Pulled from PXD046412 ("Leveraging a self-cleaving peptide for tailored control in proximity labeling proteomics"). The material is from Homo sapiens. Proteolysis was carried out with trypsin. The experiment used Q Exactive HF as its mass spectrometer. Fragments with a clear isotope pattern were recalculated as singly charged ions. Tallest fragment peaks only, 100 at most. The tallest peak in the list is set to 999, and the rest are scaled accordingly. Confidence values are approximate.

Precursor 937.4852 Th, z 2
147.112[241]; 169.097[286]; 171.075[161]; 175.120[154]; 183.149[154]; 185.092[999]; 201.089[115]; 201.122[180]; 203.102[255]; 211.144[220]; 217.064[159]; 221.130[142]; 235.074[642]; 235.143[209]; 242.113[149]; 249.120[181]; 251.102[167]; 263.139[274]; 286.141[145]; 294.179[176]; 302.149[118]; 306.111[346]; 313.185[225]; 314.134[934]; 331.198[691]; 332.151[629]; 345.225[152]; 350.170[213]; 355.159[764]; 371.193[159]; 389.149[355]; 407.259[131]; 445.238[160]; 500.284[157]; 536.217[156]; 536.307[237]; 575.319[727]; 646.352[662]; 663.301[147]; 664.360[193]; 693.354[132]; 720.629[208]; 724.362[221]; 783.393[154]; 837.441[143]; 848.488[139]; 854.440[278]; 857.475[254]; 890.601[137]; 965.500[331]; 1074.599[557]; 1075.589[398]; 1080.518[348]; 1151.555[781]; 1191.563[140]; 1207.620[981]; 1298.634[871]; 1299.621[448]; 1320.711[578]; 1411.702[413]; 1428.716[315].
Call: VYSLLFADQLSYEVAR [very strong, 99%]
Monoisotopic mass: 1872.9622 Da
Precursor mass error: -3.4 ppm
Backbone bonds with an ion: 11 of 15
Neutral mass: 1872.956 Da
Residues whose order the peaks leave open: V1-Y2, S11-E13, V14-A15
Peak labels:
175.120: y1
235.143: a2
263.139: b2
345.225: y3
350.170: b3
445.238: b4-H2O
724.362: y6
837.441: y7
965.500: y8
1080.518: y9
1151.555: y10
1298.634: y11
1411.702: y12